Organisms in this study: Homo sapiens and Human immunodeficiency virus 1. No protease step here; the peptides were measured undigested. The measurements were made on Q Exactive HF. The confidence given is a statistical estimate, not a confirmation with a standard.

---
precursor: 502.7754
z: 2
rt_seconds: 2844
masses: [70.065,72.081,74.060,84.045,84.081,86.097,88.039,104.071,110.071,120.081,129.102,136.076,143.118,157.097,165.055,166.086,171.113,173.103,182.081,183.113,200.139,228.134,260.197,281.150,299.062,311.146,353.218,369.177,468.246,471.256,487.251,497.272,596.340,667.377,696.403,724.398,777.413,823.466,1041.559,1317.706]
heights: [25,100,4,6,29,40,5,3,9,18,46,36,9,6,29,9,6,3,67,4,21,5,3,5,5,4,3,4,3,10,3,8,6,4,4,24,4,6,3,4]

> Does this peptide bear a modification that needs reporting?
The answer is no.

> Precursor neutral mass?
(m/z − 1.00728) × 2 = 1003.536 Da.

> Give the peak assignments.
mz,ion
182.081,y1 +Y
281.150,y2 +V
777.413,y7
228.134,b2 +NL
471.256,b4 +KD
667.377,b6 +PV
724.398,b7 +G
823.466,b8 +V
200.139,a2
696.403,a7
129.102,VG-CO internal
157.097,VG internal
353.218,PVGV internal
369.177,DPVG internal
70.065,P immonium
72.081,V immonium
84.081,K-NH3 immonium
86.097,L/I immonium
88.039,D immonium
136.076,Y immonium

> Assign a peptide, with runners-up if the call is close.
NLKDPVGVY
Assignment confidence: very strong, 99%
Close rivals: none close

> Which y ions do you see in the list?
y1, y2 and y7.

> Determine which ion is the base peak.
What appears at m/z 72.081 is V immonium, namely the immonium ion of valine.